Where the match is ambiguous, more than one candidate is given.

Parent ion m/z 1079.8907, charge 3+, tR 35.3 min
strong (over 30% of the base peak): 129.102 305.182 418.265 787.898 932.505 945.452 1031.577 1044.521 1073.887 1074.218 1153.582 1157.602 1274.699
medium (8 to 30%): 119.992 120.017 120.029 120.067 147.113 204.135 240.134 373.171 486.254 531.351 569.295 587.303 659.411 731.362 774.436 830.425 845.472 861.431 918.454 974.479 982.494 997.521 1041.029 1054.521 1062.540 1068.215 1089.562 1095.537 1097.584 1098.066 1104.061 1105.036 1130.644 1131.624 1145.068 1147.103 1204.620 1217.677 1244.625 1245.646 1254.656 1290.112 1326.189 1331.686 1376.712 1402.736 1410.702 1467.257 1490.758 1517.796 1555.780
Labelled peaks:
* 147.113 = y1
* 204.135 = y2
* 305.182 = y3
* 418.265 = y4
* 531.351 = y5
* 659.411 = y6
* 774.436 = y7
* 845.472 = y8
* 932.505 = y9
* 1031.577 = y10
* 1130.644 = y11
* 1217.677 = y12
* 1274.699 = y13
* 1402.736 = y14
* 997.521 = y19 2+
* 1041.029 = y20 2+
* 1097.584 = y21 2+
* 1147.103 = y22 2+
* 1204.620 = y23 2+
* 1326.189 = y26 2+
* 1376.712 = y27 2+
* 1490.758 = y29 2+
* 373.171 = b3
* 486.254 = b4
* 587.303 = b5
* 731.362 = b7
* 830.425 = b8
* 945.452 = b9
* 1044.521 = b10
* 1157.602 = b11
* 1244.625 = b12
* 1331.686 = b13
* 787.898 = b15 2+
* 861.431 = b16 2+
* 918.454 = b17 2+
* 982.494 = b18 2+
* 1054.521 = b20 2+
* 1104.061 = b21 2+
* 1153.582 = b22 2+
* 1290.112 = b25 2+
* 1410.702 = b27 2+
* 1467.257 = b28 2+
* 129.102 = y1-H2O
* 1245.646 = y24-NH3 2+
* 240.134 = b2-H2O
* 569.295 = b5-H2O
* 1095.537 = b21-NH3 2+
* 1145.068 = b22-NH3 2+
* 1073.887 = p-H2O 3+
* 1074.218 = p-NH3 3+
Likeliest peptide: KEDLTGSVDVLSSKDFNQGSVVSADQLLTGK, probability 0.99
Mods: none; Formula: C138H229N37O52; Mass error: +2.8 ppm; Share of listed intensity explained: 86%; Bonds covered: 27 of 30; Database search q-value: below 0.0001; Source protein: TonB-dependent receptor plug (Celly_2429, F0RHI0); Neutral mass: 3236.650 Da

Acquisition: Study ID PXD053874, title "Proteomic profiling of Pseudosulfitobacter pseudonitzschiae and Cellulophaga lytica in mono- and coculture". Species in the dataset: Cellulophaga lytica and Pseudosulfitobacter pseudonitzschiae. Sample details: material: cells from agar colonies; medium: RMAR agar (1.2% agar). Peptides were produced with trypsin as the protease. The fragmentation method was HCD, and the measurements were made on Orbitrap Exploris 480.